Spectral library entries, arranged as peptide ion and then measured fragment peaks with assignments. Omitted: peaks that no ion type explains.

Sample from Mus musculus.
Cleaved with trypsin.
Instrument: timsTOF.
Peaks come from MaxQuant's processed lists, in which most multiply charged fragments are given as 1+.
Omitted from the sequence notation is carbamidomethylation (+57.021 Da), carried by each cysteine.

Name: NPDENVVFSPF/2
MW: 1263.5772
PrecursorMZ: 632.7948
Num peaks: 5
263.140 100 y2
350.173 15 y3
456.180 5 b4
669.285 18 b6
768.349 5 b7
Reliability: confident, 99%